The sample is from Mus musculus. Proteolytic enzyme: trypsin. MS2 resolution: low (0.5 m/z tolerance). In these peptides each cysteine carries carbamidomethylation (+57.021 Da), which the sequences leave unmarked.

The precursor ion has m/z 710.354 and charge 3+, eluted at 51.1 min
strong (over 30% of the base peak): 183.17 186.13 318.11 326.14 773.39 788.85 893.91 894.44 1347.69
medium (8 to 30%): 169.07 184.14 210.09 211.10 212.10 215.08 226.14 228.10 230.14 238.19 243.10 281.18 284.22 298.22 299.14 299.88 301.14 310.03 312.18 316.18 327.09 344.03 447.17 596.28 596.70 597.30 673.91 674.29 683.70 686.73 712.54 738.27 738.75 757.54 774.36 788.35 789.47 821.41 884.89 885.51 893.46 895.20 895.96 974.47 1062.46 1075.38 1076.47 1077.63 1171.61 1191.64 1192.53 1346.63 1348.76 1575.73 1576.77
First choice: ANGTPITQGVDTSNPTKEGNK
Est. probability: 0.99
Lower-ranked matches: none
Calculated monoisotopic mass: 2128.0396 Da
Backbone bonds with an ion: 12 of 20
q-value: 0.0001
Source protein: Ig lambda-2 chain C region (Iglc2, P01844)
Location: 43-63
Observed mass: 2128.040 Da
Order not shown by the fragments: P5-I6, G9-D11, S13-N14, P15-K17, G19-K21
Labelled peaks: 318.11: y3, 447.17: y4, 773.39: y7, 974.47: y9, 1075.38: y10, 1346.63: y13, 673.91: y13++, 738.27: y14++, 1575.73: y15, 788.85: y15++, 893.91: y17++, 686.73: y20+++, 186.13: b2, 243.10: b3, 344.03: b4, 301.14: y3-NH3, 169.07: b2-NH3, 326.14: b4-H2O, 215.08: a3, 316.18: a4, 596.28: y11++ or y17+++, 774.36: y7 isotope